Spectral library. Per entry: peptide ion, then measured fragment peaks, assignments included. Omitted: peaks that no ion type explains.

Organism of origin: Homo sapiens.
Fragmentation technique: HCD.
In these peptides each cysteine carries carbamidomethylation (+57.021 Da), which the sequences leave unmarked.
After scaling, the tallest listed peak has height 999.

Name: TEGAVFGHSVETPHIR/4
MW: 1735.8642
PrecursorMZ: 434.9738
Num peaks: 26
110.072 374 Imm-H
120.081 422 Imm-F
175.119 218 y1
195.088 239 internal-GH
203.102 999 a2
228.134 133 internal-GAV
231.097 330 b2
261.661 261 y4++
288.203 137 y2
342.155 172 internal-FGH
425.262 254 y3
427.222 203 y11+++
460.246 126 y12+++
522.314 770 y4
529.279 185 y9-H2O++
538.286 282 y9++
557.792 122 y10-H2O++
566.796 187 y10++
623.364 332 y5
631.325 186 y11-H2O++
640.330 361 y11++
689.862 114 y12++
690.367 149 y12++ isotope
752.403 398 y6
851.472 282 y7
938.505 583 y8
Certainty: 99%

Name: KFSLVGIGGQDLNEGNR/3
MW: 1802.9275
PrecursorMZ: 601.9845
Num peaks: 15
101.071 343 Imm-Q
102.055 286 Imm-E
120.081 999 Imm-F
158.092 148 y1-NH3
175.119 573 y1
346.183 425 y3
475.226 307 y4
572.242 190 y5-NH3
575.356 141 b5
589.268 741 y5
632.378 353 b6
702.354 368 y6
745.462 205 b7
817.377 365 y7
1059.481 158 y10
Certainty: 99%

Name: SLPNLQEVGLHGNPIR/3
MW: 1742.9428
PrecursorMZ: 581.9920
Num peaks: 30
110.072 103 Imm-H
173.129 787 a2
175.120 123 y1
184.109 80 internal-PN-CO
201.125 185 b2
212.104 461 internal-PN
325.189 172 internal-LPN
347.195 182 y6++
385.259 121 y3
432.247 121 y8++
453.249 67 internal-PNLQ
481.783 167 y9++
515.286 999 y14+++
537.298 103 y10-H2O++
546.304 177 y10++
556.324 380 y5
601.335 95 y11-H2O++
601.823 230 y11-NH3++
610.336 163 y11++
666.877 416 y12++
693.383 286 y6
715.387 78 y13-NH3++
723.897 336 y13++
763.912 100 y14-NH3++
772.424 485 y14++
806.467 75 y7
863.490 426 y8
962.560 245 y9
1091.605 192 y10
1219.668 107 y11
Certainty: 99%

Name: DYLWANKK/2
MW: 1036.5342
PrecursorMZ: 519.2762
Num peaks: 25
129.103 102 y1-H2O
136.076 102 Imm-Y
147.113 40 y1
159.092 91 Imm-W
243.146 86 internal-NK
251.103 999 a2
258.124 25 internal-WA
272.176 35 internal-LW-CO
275.209 62 y2
279.098 498 b2
300.171 48 internal-LW
314.184 29 internal-ANK
372.168 39 internal-WAN
372.224 32 y3-NH3
380.230 124 y6++
389.252 87 y3
392.183 83 b3
443.262 32 y4-NH3
460.289 284 y4
461.762 57 y7++
500.264 40 internal-WANK
629.346 51 y5-NH3
646.369 626 y5
742.430 28 y6-NH3
759.453 374 y6
Certainty: 99%